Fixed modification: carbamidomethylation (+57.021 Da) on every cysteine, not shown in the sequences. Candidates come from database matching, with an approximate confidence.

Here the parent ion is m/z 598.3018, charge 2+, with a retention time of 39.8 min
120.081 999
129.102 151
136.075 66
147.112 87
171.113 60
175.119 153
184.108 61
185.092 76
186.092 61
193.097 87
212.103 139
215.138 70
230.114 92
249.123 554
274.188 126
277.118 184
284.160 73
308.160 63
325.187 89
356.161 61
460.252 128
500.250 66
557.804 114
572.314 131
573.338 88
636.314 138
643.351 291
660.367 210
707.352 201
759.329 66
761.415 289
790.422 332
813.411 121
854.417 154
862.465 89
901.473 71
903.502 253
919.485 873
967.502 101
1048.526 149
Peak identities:
immonium F	120.081
y9	919.485
a2	249.123
y7	761.415
y6	660.367
b2	277.118
y1	175.119
y10	1048.526
y4	460.252
y2	274.188
y8	862.465
y5	573.338
y9-H2O	901.473
internal LG	171.113
Best match: FEGTTSLGEVR (firm)
Molecular formula: C51H82N14O19
Precursor mass error: +0.8 ppm
Share of listed intensity explained: 56%
Bonds covered: 9 of 10
Species: Homo sapiens

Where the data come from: Taxonomy: Homo sapiens. Sample details: strain: OSU-CLL; material: cells; treatment: alkyne-tagged analog 19; time: 2 h; extract: click-chemistry biotin azide streptavidin pull-down, tryptic digest. Cleavage enzyme: trypsin. MS2 spectra: HCD, acquired on Orbitrap Fusion Lumos.